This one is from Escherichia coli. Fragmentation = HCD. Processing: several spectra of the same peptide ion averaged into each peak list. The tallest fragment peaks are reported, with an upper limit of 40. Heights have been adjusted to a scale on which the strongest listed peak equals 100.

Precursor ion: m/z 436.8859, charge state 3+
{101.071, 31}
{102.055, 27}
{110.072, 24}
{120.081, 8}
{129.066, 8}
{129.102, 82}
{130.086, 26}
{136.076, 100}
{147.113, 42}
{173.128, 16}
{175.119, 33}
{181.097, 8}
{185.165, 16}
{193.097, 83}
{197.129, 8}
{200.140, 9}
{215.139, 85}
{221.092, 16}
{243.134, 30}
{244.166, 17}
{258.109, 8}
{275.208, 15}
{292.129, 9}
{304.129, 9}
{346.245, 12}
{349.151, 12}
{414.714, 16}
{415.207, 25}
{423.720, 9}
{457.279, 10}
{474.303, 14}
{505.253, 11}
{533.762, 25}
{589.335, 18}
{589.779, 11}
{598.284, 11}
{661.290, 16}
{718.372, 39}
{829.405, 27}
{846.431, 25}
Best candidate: LEGYQEDQAKK
Estimated probability: 99%
Also possible: none in contention
Modified residues: none | Calculated mass: 1307.6357 Da | Bonds covered: 10 of 10 | Organism: Escherichia coli | Stretches of unproven order: none
Labelled peaks:
ion	m/z
immonium Q	101.07
immonium E	102.06
y1-H2O	129.10
y1-NH3	130.09
immonium Y	136.08
y1	147.11
GY-CO internal	193.10
AK internal	200.14
a2	215.14
GY internal	221.09
b2	243.13
QE internal	258.11
y2	275.21
YQ internal	292.13
y3	346.25
GYQ internal	349.15
y7-H2O²⁺	414.71
y7-NH3²⁺	415.21
y7²⁺	423.72
y4-NH3	457.28
y4	474.30
y8²⁺	505.25
y9²⁺	533.76
y5	589.34
y10²⁺	598.28
y6	718.37
y7-NH3	829.41
y7	846.43